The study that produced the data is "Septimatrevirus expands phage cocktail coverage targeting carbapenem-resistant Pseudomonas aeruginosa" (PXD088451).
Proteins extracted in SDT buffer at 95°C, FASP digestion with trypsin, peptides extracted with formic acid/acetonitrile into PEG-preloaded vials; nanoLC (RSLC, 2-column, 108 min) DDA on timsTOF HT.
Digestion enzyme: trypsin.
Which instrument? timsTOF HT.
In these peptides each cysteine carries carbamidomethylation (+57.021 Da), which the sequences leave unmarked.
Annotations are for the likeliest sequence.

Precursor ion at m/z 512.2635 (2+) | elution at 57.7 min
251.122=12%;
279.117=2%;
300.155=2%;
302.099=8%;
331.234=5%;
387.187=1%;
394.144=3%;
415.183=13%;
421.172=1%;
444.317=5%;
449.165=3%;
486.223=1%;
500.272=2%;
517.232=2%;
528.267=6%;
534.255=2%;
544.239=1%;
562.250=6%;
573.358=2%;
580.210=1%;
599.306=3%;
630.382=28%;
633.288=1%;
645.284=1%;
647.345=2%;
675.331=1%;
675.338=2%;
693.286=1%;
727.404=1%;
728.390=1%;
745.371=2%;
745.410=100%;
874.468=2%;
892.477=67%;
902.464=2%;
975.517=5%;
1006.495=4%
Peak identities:
* 331.234 = y3
* 444.317 = y4
* 573.358 = y5
* 630.382 = y6
* 745.410 = y7
* 892.477 = y8
* 279.117 = b2
* 394.144 = b3
* 580.210 = b5
* 693.286 = b6
* 727.404 = y7-H2O
* 728.390 = y7-NH3
* 874.468 = y8-H2O
* 251.122 = a2
* 300.155 = int(GEL)
* 302.099 = int(DGE)
* 415.183 = int(DGEL)
* 449.165 = int(FDGE)
Potential peptides:
1) MFDGELIAK | 0.99
Formula: C46H74N10O14S
Monoisotopic mass: 1022.5107 Da
Mass error: +1.7 ppm
Share of listed intensity explained: 84%
Protein: Phage protein (A0A6M4B7G0)
Residues: 1-9
Observed mass: 1022.512 Da
Residues the ladder does not order: I7-K9